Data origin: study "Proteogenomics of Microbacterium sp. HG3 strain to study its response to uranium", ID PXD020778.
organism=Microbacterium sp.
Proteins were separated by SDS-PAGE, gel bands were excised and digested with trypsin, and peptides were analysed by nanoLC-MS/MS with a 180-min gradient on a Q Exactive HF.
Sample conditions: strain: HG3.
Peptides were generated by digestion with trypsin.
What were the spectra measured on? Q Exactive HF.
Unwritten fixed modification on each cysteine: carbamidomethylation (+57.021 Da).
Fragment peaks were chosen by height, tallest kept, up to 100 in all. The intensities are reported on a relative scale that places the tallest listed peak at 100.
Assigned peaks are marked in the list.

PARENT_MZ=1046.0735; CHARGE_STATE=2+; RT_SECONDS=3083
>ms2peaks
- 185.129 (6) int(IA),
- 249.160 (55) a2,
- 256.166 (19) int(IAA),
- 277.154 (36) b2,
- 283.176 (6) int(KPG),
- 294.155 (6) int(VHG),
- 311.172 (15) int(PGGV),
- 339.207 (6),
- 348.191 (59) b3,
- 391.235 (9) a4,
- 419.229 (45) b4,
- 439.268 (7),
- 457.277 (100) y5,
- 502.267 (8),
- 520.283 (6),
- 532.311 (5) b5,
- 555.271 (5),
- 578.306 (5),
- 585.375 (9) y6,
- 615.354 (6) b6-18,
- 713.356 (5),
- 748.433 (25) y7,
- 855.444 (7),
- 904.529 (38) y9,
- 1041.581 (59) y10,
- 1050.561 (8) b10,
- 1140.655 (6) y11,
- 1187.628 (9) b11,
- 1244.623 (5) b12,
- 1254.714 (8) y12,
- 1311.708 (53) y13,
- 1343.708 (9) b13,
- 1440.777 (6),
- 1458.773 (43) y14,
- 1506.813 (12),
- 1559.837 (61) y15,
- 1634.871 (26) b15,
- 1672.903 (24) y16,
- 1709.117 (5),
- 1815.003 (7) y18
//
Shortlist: {"YIAALTFGNVHGVYKPGGVK": 0.99}
Modifications: none
Formula: C99H151N25O25
Calculated monoisotopic mass: 2090.1313 Da
Mass error: +0.6 ppm
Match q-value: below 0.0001
Observed mass: 2090.132 Da
Residues whose order the peaks leave open: Y1-I2, P16-K20